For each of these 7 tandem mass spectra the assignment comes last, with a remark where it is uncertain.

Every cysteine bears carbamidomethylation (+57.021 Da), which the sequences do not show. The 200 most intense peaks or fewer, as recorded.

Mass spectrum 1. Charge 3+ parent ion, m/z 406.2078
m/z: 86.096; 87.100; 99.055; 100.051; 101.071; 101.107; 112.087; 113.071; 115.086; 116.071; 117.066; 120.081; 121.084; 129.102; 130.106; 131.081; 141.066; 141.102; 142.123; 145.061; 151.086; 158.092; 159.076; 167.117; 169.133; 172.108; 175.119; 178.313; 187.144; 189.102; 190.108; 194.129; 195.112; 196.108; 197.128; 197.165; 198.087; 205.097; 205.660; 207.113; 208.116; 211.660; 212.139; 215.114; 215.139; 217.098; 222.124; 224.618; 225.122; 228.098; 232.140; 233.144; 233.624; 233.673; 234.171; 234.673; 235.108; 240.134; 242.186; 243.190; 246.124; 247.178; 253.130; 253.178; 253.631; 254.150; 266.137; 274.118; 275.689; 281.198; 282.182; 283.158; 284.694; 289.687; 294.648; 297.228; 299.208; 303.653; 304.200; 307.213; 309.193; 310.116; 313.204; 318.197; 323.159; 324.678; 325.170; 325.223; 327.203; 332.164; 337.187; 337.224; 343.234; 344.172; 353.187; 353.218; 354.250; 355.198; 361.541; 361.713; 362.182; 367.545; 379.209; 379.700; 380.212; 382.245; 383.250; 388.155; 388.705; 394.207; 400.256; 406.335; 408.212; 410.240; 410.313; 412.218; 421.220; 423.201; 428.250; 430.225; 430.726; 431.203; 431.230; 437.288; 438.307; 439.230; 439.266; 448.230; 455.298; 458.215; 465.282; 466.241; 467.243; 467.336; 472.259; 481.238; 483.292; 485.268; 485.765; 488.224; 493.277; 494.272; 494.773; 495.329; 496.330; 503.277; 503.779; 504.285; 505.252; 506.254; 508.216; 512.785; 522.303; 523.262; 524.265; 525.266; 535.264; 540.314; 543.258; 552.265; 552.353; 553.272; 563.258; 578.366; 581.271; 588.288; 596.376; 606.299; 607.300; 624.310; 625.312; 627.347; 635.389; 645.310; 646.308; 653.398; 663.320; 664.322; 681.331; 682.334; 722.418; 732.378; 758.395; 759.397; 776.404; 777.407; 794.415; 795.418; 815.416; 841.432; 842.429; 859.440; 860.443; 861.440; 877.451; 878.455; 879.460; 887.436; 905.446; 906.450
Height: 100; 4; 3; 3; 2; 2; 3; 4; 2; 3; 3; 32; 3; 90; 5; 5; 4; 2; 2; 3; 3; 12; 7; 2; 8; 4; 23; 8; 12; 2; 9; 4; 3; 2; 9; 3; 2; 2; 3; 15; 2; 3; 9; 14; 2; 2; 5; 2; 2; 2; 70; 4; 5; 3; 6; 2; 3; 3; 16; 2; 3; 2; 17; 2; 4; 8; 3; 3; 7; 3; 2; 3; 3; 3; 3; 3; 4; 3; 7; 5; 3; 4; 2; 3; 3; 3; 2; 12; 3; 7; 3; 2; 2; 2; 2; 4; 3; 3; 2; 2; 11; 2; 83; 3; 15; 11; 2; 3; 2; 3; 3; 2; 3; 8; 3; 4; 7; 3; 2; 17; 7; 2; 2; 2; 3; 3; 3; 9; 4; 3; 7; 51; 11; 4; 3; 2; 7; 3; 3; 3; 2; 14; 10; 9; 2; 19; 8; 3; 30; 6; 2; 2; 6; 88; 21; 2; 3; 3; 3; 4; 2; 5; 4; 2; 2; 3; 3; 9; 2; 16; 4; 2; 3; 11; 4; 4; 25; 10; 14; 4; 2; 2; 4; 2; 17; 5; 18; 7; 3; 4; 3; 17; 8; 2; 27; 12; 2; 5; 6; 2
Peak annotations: 175.119 y1 | 232.140 y2 | 379.209 y3 | 190.108 y3^2+ | 466.241 y4 | 233.624 y4^2+ | 523.262 y5 | 624.310 y6 | 681.331 y7 | 794.415 y8 | 552.265 y10^2+ | 242.186 b2 | 423.201 b3 | 158.092 y1-NH3 | 215.114 y2-NH3 | 362.182 y3-NH3 | 448.230 y4-H2O | 224.618 y4-H2O^2+ | 505.252 y5-H2O | 253.130 y5-H2O^2+ | 606.299 y6-H2O | 303.653 y6-H2O^2+ | 663.320 y7-H2O | 332.164 y7-H2O^2+ | 776.404 y8-H2O | 388.705 y8-H2O^2+ | 877.451 y9-H3PO4 | 439.230 y9-H3PO4^2+ | 503.277 y10-H3PO4^2+ | 543.258 y10-H2O^2+ | 325.223 b3-H3PO4 | 438.307 b4-H3PO4 | 495.329 b5-H3PO4 | 596.376 b6-H3PO4 | 653.398 b7-H3PO4 | 327.203 b7-H3PO4^2+ | 117.066 int. GS-CO | 131.081 int. GT-CO | 141.066 int. GT-H2O | 145.061 int. GS | 159.076 int. GT | 205.097 int. FG | 207.113 int. SF-CO | 217.098 int. SF-H2O | 235.108 int. SF | 310.116 int. KT(+79.97) | 86.096 imm(L/I) | 101.107 imm(K) | 112.087 imm(R-NH3) | 120.081 imm(F) | 87.100 imm(L/I) isotope | 121.084 imm(F) isotope | 208.116 int. SF-CO isotope | 233.144 y2 isotope | 243.190 b2 isotope | 253.631 y5-H2O^2+ isotope | 380.212 y3 isotope | 467.243 y4 isotope | 496.330 b5-H3PO4 isotope | 503.779 y10-H3PO4^2+ isotope | 504.285 y10-H3PO4^2+ 2nd isotope | 506.254 y5-H2O isotope | 524.265 y5 isotope | 525.266 y5 2nd isotope | 607.300 y6-H2O isotope | 625.312 y6 isotope | 664.322 y7-H2O isotope | 682.334 y7 isotope | 777.407 y8-H2O isotope | 795.418 y8 isotope | 878.455 y9-H3PO4 isotope | 879.460 y9-H3PO4 2nd isotope
Call: IKT(+79.97)LGTGSFGR (0.95)
Molecular formula: C50H86N15O18P
Stretches of unproven order: none

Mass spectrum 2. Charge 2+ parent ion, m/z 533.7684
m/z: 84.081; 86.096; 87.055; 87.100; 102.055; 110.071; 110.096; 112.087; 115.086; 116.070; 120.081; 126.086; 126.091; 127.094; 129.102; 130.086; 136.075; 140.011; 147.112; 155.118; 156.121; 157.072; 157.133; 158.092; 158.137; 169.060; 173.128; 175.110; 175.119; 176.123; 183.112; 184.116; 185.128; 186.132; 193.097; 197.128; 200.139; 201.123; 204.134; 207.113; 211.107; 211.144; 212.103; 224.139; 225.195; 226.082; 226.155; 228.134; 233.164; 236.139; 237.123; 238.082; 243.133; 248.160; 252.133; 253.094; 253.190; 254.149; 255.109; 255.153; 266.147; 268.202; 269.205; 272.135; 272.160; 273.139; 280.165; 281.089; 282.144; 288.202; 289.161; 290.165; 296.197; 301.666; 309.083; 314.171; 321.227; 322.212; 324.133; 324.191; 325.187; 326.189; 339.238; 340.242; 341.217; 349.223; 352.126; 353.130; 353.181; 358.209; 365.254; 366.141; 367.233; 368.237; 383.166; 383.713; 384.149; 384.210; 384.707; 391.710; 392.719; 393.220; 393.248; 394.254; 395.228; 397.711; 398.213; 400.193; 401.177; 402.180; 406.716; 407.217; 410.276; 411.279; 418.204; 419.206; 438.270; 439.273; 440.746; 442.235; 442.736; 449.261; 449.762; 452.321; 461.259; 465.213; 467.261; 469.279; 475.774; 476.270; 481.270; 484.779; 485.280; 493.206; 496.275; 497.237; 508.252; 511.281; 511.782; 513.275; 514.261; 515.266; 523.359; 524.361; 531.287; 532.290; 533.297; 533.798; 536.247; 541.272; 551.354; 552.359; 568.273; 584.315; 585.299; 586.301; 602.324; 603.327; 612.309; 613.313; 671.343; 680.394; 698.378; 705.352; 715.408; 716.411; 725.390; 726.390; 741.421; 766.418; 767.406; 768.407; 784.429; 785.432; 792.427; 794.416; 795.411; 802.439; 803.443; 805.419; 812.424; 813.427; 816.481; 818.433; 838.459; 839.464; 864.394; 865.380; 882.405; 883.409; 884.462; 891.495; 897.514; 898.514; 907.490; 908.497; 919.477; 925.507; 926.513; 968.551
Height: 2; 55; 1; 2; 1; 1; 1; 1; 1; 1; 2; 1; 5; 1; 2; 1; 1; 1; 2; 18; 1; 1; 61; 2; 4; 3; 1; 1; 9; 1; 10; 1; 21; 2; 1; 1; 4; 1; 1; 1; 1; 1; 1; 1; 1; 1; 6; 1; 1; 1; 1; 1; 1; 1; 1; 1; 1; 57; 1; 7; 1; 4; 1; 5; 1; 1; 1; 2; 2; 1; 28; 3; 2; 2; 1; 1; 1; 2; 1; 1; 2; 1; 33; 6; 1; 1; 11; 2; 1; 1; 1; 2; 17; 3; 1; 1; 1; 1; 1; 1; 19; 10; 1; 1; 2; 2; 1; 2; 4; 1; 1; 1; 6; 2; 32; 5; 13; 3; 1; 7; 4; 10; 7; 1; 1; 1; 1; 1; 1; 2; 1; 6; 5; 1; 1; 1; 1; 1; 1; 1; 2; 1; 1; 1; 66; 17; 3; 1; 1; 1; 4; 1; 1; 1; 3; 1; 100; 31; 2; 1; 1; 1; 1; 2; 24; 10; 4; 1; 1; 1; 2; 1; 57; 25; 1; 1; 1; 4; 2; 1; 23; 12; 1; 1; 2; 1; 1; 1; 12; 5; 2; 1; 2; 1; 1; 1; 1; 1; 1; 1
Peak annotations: 175.119 y1 | 289.161 y2 | 418.204 y3 | 531.287 y4 | 266.147 y4^2+ | 602.324 y5 | 301.666 y5^2+ | 715.408 y6 | 358.209 y6^2+ | 882.405 y7 | 185.128 b2 | 352.126 b3 | 465.213 b4 | 536.247 b5 | 158.092 y1-NH3 | 272.135 y2-NH3 | 400.193 y3-H2O | 401.177 y3-NH3 | 513.275 y4-H2O | 514.261 y4-NH3 | 584.315 y5-H2O | 585.299 y5-NH3 | 698.378 y6-NH3 | 784.429 y7-H3PO4 | 864.394 y7-H2O | 865.380 y7-NH3 | 392.719 y7-H3PO4^2+ | 897.514 y8-H3PO4 | 449.261 y8-H3PO4^2+ | 254.149 b3-H3PO4 | 367.233 b4-H3PO4 | 438.270 b5-H3PO4 | 551.354 b6-H3PO4 | 680.394 b7-H3PO4 | 157.133 a2 | 324.133 a3 | 508.252 a5 | 484.779 precursor-H3PO4^2+ | 243.133 int. IE | 253.094 int. LS(+79.97)-CO | 281.089 int. LS(+79.97) | 314.171 int. AIE | 86.096 imm(L/I) | 87.055 imm(N) | 102.055 imm(E) | 112.087 imm(R-NH3) | 87.100 imm(L/I) isotope | 158.137 a2 isotope | 176.123 y1 isotope | 186.132 b2 isotope | 255.153 b3-H3PO4 isotope | 273.139 y2-NH3 isotope | 290.165 y2 isotope | 353.130 b3 isotope | 368.237 b4-H3PO4 isotope | 393.220 y7-H3PO4^2+ isotope | 402.180 y3-NH3 isotope | 419.206 y3 isotope | 439.273 b5-H3PO4 isotope | 449.762 y8-H3PO4^2+ isotope | 485.280 precursor-H3PO4^2+ isotope | 515.266 y4-NH3 isotope | 532.290 y4 isotope | 533.297 y4 2nd isotope | 552.359 b6-H3PO4 isotope | 586.301 y5-NH3 isotope | 603.327 y5 isotope | 716.411 y6 isotope | 785.432 y7-H3PO4 isotope | 883.409 y7 isotope | 898.514 y8-H3PO4 isotope
Call: ALS(+79.97)LAIENR (0.99)
Molecular formula: C42H76N13O17P
Stretches of unproven order: A1-L2

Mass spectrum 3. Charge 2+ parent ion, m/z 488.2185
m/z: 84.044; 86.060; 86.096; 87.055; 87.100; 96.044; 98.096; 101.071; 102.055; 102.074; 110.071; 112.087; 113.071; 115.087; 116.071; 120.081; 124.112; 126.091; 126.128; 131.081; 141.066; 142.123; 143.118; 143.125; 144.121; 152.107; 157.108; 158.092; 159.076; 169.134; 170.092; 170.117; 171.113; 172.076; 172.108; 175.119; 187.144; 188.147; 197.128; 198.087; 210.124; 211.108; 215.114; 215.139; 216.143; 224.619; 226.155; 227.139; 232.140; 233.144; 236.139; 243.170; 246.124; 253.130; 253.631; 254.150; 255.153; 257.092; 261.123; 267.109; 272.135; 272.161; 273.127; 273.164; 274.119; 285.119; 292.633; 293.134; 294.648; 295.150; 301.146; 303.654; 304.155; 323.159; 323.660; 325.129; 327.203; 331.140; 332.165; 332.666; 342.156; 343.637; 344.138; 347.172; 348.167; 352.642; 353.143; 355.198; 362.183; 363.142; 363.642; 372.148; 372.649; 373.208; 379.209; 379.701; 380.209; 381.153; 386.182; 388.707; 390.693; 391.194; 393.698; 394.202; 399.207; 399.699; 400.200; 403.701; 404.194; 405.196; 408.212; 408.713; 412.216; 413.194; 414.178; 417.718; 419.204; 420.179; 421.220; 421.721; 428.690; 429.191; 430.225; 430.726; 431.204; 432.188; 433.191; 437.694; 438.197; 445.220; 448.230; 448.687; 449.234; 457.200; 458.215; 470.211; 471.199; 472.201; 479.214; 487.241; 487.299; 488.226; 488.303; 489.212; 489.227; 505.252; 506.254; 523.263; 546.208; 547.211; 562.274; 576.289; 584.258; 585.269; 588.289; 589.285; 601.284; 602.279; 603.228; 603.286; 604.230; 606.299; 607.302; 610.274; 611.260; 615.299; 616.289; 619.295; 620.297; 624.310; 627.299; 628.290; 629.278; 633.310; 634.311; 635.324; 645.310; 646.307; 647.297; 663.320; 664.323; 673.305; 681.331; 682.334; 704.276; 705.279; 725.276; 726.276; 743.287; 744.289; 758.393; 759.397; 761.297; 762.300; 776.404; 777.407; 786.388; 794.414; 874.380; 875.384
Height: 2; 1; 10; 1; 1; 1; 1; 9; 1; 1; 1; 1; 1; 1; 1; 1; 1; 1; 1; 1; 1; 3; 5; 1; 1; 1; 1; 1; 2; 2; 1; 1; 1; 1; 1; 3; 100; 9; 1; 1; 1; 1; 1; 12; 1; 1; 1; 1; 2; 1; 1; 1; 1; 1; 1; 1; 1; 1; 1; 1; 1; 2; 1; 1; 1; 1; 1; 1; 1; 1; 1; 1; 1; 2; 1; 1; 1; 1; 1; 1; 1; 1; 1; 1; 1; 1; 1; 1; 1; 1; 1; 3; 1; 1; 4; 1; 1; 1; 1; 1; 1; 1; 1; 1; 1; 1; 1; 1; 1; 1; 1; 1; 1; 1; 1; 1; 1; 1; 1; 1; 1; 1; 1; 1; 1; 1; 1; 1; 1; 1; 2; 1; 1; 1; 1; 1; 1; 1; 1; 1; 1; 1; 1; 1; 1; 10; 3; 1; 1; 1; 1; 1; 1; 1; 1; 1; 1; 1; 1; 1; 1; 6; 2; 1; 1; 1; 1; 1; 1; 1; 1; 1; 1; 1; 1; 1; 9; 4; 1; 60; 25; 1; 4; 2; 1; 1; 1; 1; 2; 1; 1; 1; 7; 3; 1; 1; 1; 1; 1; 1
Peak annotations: 175.119 y1 | 232.140 y2 | 379.209 y3 | 546.208 y4 | 603.228 y5 | 704.276 y6 | 352.642 y6^2+ | 761.297 y7 | 381.153 y7^2+ | 874.380 y8 | 437.694 y8^2+ | 215.139 b2 | 272.161 b3 | 373.208 b4 | 157.108 y1-H2O | 158.092 y1-NH3 | 215.114 y2-NH3 | 362.183 y3-NH3 | 448.230 y4-H3PO4 | 224.619 y4-H3PO4^2+ | 505.252 y5-H3PO4 | 253.130 y5-H3PO4^2+ | 606.299 y6-H3PO4 | 303.654 y6-H3PO4^2+ | 343.637 y6-H2O^2+ | 663.320 y7-H3PO4 | 743.287 y7-H2O | 332.165 y7-H3PO4^2+ | 372.148 y7-H2O^2+ | 776.404 y8-H3PO4 | 388.707 y8-H3PO4^2+ | 428.690 y8-H2O^2+ | 197.128 b2-H2O | 254.150 b3-H2O | 355.198 b4-H2O | 412.216 b5-H2O | 187.144 a2 | 479.214 precursor-H2O^2+ | 488.226 precursor^2+ | 131.081 int. GT-CO | 141.066 int. GT-H2O | 143.118 int. LG-CO | 159.076 int. GT | 171.113 int. LG | 86.096 imm(L/I) | 112.087 imm(R-NH3) | 120.081 imm(F) | 87.100 imm(L/I) isotope | 144.121 int. LG-CO isotope | 188.147 a2 isotope | 216.143 b2 isotope | 233.144 y2 isotope | 253.631 y5-H3PO4^2+ isotope | 255.153 b3-H2O isotope | 273.164 b3 isotope | 304.155 y6-H3PO4^2+ isotope | 332.666 y7-H3PO4^2+ isotope | 344.138 y6-H2O^2+ isotope | 353.143 y6^2+ isotope | 372.649 y7-H2O^2+ isotope | 380.209 y3 isotope | 429.191 y8-H2O^2+ isotope | 438.197 y8^2+ isotope | 449.234 y4-H3PO4 isotope | 506.254 y5-H3PO4 isotope | 547.211 y4 isotope | 604.230 y5 isotope | 607.302 y6-H3PO4 isotope | 664.323 y7-H3PO4 isotope | 705.279 y6 isotope | 744.289 y7-H2O isotope | 762.300 y7 isotope | 777.407 y8-H3PO4 isotope | 875.384 y8 isotope
Call: TLGTGS(+79.97)FGR (0.95)
Molecular formula: C38H63N12O16P
Stretches of unproven order: none

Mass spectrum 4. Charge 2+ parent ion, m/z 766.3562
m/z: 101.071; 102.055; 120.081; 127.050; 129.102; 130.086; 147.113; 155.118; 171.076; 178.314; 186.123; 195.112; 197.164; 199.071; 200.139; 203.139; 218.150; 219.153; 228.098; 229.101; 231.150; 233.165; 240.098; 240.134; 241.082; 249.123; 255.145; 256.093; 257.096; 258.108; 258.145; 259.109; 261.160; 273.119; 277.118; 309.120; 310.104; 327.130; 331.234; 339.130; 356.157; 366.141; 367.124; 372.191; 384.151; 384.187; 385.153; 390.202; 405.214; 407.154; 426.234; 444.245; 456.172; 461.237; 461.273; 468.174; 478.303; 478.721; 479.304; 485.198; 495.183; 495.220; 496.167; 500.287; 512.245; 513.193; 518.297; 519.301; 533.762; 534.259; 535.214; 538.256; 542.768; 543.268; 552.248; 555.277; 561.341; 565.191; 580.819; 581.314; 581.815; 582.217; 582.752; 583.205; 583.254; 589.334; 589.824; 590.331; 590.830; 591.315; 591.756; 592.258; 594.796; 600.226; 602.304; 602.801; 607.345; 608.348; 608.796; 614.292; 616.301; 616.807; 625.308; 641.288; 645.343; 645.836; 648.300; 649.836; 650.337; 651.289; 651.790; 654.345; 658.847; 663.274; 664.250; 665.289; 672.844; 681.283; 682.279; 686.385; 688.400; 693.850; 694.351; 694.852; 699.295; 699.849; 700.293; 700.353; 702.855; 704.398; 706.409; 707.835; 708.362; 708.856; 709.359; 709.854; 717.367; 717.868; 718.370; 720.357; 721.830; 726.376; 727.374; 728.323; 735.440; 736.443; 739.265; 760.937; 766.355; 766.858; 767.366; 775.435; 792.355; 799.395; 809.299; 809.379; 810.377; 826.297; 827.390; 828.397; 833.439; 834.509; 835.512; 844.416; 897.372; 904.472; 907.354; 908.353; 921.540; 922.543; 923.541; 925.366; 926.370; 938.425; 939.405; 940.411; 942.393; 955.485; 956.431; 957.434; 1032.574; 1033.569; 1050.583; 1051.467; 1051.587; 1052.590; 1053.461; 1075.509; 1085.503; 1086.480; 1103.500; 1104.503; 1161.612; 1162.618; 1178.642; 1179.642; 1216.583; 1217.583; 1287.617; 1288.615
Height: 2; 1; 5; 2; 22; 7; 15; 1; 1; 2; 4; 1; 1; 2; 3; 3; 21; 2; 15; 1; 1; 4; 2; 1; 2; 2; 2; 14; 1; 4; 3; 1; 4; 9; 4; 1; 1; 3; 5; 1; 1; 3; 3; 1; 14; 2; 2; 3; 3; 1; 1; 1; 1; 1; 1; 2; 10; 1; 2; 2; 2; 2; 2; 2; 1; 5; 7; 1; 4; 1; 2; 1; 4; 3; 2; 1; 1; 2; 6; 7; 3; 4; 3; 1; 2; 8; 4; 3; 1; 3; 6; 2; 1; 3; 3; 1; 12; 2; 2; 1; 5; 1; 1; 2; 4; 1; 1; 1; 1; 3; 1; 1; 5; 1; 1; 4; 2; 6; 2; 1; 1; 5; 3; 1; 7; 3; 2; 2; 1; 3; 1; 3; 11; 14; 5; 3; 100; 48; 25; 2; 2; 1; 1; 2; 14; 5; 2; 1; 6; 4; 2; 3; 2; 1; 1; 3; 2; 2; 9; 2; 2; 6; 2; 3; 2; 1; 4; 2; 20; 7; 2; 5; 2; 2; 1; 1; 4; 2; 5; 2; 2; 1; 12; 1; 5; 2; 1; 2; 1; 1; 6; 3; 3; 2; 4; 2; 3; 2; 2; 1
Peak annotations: 147.113 y1 | 218.150 y2 | 331.234 y3 | 478.303 y4 | 607.345 y5 | 735.440 y6 | 834.509 y7 | 921.540 y8 | 461.273 y8^2+ | 1050.583 y9 | 1178.642 y10 | 589.824 y10^2+ | 654.345 y11^2+ | 925.366 b8 | 129.102 y1-H2O | 130.086 y1-NH3 | 200.139 y2-H2O | 589.334 y5-H2O | 1032.574 y9-H2O | 1161.612 y10-NH3 | 580.819 y10-H2O^2+ | 581.314 y10-NH3^2+ | 645.343 y11-H2O^2+ | 645.836 y11-NH3^2+ | 127.050 b2-H3PO4 | 256.093 b3-H3PO4 | 384.151 b4-H3PO4 | 513.193 b5-H3PO4 | 600.226 b6-H3PO4 | 699.295 b7-H3PO4 | 827.390 b8-H3PO4 | 907.354 b8-H2O | 956.431 b9-H3PO4 | 478.721 b9-H3PO4^2+ | 1103.500 b10-H3PO4 | 552.248 b10-H3PO4^2+ | 1216.583 b11-H3PO4 | 608.796 b11-H3PO4^2+ | 1287.617 b12-H3PO4 | 897.372 a8 | 717.367 precursor-H3PO4^2+ | 766.355 precursor^2+ | 233.165 int. FL-CO | 240.098 int. EQ-H2O | 240.134 int. KE-H2O | 249.123 int. EF-CO | 258.108 int. EQ | 258.145 int. KE | 259.109 int. EF-H2O | 261.160 int. FL | 277.118 int. EF | 372.191 int. EFL-H2O | 390.202 int. EFL | 405.214 int. KEF | 444.245 int. ESVK | 461.237 int. EFLA | 518.297 int. KEFL | 101.071 imm(Q) | 102.055 imm(E) | 120.081 imm(F) | 219.153 y2 isotope | 257.096 b3-H3PO4 isotope | 385.153 b4-H3PO4 isotope | 479.304 y4 isotope | 519.301 int. KEFL isotope | 581.815 y10-NH3^2+ isotope | 590.331 y10^2+ isotope | 590.830 y10^2+ 2nd isotope | 608.348 y5 isotope | 700.293 b7-H3PO4 isotope | 717.868 precursor-H3PO4^2+ isotope | 718.370 precursor-H3PO4^2+ 2nd isotope | 736.443 y6 isotope | 766.858 precursor^2+ isotope | 767.366 precursor^2+ 2nd isotope | 828.397 b8-H3PO4 isotope | 835.512 y7 isotope | 908.353 b8-H2O isotope | 922.543 y8 isotope | 923.541 y8 2nd isotope | 926.370 b8 isotope | 957.434 b9-H3PO4 isotope | 1033.569 y9-H2O isotope | 1051.587 y9 isotope | 1052.590 y9 2nd isotope | 1104.503 b10-H3PO4 isotope | 1162.618 y10-NH3 isotope | 1179.642 y10 isotope | 1217.583 b11-H3PO4 isotope | 1288.615 b12-H3PO4 isotope
Call: GS(+79.97)EQESVKEFLAK (0.99)
Molecular formula: C63H103N16O26P
Stretches of unproven order: G1-S2

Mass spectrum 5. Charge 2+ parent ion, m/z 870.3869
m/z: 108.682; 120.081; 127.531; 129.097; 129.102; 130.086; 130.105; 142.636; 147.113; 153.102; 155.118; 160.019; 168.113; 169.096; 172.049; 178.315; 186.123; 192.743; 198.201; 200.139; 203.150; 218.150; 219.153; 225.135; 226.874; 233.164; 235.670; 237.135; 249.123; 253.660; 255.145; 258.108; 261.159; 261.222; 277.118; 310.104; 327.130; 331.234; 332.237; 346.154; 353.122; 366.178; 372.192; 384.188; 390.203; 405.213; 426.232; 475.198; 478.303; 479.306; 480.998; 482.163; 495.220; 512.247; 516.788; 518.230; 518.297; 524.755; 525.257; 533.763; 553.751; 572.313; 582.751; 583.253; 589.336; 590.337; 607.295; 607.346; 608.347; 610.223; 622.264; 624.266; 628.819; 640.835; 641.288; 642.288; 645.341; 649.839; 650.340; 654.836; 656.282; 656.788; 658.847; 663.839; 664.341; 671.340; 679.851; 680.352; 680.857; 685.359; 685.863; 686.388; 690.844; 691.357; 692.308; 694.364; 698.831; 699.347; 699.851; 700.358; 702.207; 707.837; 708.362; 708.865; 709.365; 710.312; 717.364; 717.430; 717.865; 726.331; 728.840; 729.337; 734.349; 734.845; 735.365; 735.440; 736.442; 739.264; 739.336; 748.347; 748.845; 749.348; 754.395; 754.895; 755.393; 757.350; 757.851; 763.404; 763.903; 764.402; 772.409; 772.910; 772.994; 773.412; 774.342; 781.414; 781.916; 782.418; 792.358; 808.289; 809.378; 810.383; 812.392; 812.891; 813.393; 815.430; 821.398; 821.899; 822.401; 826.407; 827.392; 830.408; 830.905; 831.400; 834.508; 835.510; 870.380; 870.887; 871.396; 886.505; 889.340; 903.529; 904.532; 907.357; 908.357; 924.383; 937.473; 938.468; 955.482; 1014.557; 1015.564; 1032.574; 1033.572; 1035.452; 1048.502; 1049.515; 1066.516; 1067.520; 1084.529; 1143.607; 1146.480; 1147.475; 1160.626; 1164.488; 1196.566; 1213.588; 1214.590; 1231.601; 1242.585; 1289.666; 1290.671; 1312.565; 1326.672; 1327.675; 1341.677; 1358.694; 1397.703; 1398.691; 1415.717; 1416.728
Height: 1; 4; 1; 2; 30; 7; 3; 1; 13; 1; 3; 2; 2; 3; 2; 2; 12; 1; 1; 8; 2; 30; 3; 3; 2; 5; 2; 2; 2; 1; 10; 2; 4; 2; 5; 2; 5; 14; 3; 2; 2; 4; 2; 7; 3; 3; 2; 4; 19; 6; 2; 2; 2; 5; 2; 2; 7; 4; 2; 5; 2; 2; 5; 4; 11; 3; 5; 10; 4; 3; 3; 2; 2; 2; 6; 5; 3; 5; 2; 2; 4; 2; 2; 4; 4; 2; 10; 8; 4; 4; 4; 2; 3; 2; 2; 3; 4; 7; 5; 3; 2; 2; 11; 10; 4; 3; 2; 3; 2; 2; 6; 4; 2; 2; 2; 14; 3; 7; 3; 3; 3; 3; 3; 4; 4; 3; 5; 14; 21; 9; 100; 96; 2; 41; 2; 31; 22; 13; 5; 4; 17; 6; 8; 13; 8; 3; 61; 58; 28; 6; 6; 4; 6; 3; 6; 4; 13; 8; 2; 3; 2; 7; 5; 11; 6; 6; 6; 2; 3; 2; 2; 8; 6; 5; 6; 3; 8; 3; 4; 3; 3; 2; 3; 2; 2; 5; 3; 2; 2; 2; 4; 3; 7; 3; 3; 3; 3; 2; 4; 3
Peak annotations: 147.113 y1 | 218.150 y2 | 331.234 y3 | 478.303 y4 | 607.346 y5 | 735.440 y6 | 834.508 y7 | 186.123 b2 | 353.122 b3 | 482.163 b4 | 610.223 b5 | 739.264 b6 | 129.102 y1-H2O | 130.086 y1-NH3 | 200.139 y2-H2O | 589.336 y5-H2O | 717.430 y6-H2O | 903.529 y8-H3PO4 | 1032.574 y9-H3PO4 | 516.788 y9-H3PO4^2+ | 1160.626 y10-H3PO4 | 1289.666 y11-H3PO4 | 645.341 y11-H3PO4^2+ | 728.840 y12-H3PO4^2+ | 757.350 y13-H3PO4^2+ | 168.113 b2-H2O | 169.096 b2-NH3 | 255.145 b3-H3PO4 | 384.188 b4-H3PO4 | 512.247 b5-H3PO4 | 641.288 b6-H3PO4 | 808.289 b7-H3PO4 | 907.357 b8-H3PO4 | 1035.452 b9-H3PO4 | 518.230 b9-H3PO4^2+ | 1164.488 b10-H3PO4 | 582.751 b10-H3PO4^2+ | 656.282 b11-H3PO4^2+ | 748.347 b13-H3PO4^2+ | 821.398 precursor-H3PO4^2+ | 870.380 precursor^2+ | 372.192 int. EFL-H2O | 390.203 int. EFL | 405.213 int. KEF | 518.297 int. KEFL | 120.081 imm(F) | 130.105 y1-H2O isotope | 219.153 y2 isotope | 332.237 y3 isotope | 479.306 y4 isotope | 583.253 b10-H3PO4^2+ isotope | 590.337 y5-H2O isotope | 608.347 y5 isotope | 642.288 b6-H3PO4 isotope | 656.788 b11-H3PO4^2+ isotope | 729.337 y12-H3PO4^2+ isotope | 736.442 y6 isotope | 748.845 b13-H3PO4^2+ isotope | 749.348 b13-H3PO4^2+ 2nd isotope | 757.851 y13-H3PO4^2+ isotope | 821.899 precursor-H3PO4^2+ isotope | 822.401 precursor-H3PO4^2+ 2nd isotope | 835.510 y7 isotope | 870.887 precursor^2+ isotope | 871.396 precursor^2+ 2nd isotope | 904.532 y8-H3PO4 isotope | 908.357 b8-H3PO4 isotope | 1033.572 y9-H3PO4 isotope
Call: KGS(+79.97)EQES(+79.97)VKEFLAK (0.99)
Molecular formula: C69H116N18O30P2
Stretches of unproven order: K1-G2

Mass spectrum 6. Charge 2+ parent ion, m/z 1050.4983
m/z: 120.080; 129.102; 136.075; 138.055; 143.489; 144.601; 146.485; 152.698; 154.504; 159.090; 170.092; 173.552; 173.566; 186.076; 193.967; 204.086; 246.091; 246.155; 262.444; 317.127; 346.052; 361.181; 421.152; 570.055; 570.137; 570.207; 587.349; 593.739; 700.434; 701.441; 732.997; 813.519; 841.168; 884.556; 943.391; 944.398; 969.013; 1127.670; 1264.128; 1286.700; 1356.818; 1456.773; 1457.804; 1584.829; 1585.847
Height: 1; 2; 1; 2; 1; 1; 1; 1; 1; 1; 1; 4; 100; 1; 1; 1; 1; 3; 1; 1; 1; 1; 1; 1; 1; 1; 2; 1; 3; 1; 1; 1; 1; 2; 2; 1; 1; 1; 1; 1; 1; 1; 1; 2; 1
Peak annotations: nothing assigned
Call: unassigned

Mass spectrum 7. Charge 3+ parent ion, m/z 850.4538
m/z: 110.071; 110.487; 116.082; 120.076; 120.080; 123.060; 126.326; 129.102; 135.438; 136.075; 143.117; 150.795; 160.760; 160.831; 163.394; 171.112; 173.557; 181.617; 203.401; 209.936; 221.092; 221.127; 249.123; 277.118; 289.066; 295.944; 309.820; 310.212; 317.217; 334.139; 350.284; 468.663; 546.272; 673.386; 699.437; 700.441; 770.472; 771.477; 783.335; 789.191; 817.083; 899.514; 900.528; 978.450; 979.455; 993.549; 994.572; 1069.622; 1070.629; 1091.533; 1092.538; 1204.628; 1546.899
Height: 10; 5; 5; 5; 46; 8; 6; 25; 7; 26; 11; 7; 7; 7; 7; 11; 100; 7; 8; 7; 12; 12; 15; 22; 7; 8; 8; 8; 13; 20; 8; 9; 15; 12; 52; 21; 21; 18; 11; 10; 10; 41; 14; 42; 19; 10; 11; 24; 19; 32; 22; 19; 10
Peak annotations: nothing assigned
Call: no peptide assigned

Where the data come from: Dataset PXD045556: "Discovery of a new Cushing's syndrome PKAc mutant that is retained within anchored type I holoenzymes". Species listed for the study: Escherichia coli and Homo sapiens. This study characterises a Cushing's syndrome driver mutation in the PKA catalytic subunit (PKAc W196G). These runs measure autophosphorylation of wild-type and W196G PKAc proteins purified from E. coli, comparing tryptic digests of the two forms by quantitative mass spectrometry.